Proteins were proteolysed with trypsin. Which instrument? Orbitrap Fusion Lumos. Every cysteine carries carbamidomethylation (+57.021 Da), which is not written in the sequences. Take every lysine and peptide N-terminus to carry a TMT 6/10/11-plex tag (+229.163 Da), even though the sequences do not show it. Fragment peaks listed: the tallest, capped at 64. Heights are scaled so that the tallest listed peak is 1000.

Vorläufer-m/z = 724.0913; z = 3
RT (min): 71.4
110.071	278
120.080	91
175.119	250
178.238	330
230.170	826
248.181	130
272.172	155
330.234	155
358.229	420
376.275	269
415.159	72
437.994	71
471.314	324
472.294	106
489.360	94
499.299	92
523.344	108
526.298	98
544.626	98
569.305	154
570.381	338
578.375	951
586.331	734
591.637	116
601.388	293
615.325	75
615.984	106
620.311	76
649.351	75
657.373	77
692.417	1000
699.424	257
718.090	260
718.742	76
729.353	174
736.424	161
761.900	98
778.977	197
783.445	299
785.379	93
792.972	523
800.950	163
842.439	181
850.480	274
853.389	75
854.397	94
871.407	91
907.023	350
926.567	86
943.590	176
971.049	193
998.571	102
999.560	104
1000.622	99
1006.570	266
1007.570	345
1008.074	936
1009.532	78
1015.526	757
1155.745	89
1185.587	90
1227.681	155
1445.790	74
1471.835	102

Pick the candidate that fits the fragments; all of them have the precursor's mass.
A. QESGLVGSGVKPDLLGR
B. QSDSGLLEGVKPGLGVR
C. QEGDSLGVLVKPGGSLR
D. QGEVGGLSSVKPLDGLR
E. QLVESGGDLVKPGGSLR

Choice E (QLVESGGDLVKPGGSLR). Tally of matched b and y ions: 4 for A, 4 for B, 12 for C, 4 for D and 19 for E.

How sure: 99%
Peak identities: y1+ 175.119; y6+ 586.331; y7+ 943.590; y7++ 472.294; y9+ 1155.745; y9++ 578.375; y13+ 1471.835; y13++ 736.424; y14++ 800.950; y15++ 850.480; y16++ 907.023; b1+ 358.229; b2+ 471.314; b3+ 570.381; b4+ 699.424; b8+ 1015.526; b10+ 1227.681; b11++ 792.972; b16++ 998.571; y6-NH3+ 569.305; y7-NH3+ 926.567; a1+ 330.234; parent-H2O+++ 718.090; cleaved tag 230.170